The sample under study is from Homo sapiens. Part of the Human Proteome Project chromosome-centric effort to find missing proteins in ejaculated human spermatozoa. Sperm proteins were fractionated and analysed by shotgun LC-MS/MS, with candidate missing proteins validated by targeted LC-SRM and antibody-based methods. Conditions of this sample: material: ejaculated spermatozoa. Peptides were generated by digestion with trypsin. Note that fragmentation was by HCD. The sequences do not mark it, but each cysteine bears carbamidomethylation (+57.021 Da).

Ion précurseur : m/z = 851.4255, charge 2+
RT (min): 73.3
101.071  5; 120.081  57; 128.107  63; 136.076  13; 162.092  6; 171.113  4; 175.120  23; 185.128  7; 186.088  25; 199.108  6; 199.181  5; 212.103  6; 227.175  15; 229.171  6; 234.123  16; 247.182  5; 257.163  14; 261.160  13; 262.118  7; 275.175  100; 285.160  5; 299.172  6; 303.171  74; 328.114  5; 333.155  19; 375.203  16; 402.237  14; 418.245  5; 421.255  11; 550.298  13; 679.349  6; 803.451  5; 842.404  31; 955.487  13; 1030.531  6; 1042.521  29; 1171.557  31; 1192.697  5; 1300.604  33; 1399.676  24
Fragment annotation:
175.120 y_1 +R
421.255 y_3 +FV
550.298 y_4 +E
842.404 y_6 +YE
955.487 y_7 +I
1042.521 y_8 +S
1171.557 y_9 +E
1300.604 y_10 +E
1399.676 y_11 +V
303.171 b_2 +(+42.01)-IF
402.237 b_3 +V
257.163 y_2-NH3
285.160 b_2-H2O
128.107 a_1
275.175 a_2
120.081 imm F
136.076 imm Y
Putative peptide: (+42.01)-IFVEESIYEEFVR
Conf.: 99%
Modifications: acetylation on the N-terminus; Formula: C80H116N16O25; Precursor neutral mass: 1700.836 Da; Order not shown by the fragments: I1-F2, Y8-E9, F11-V12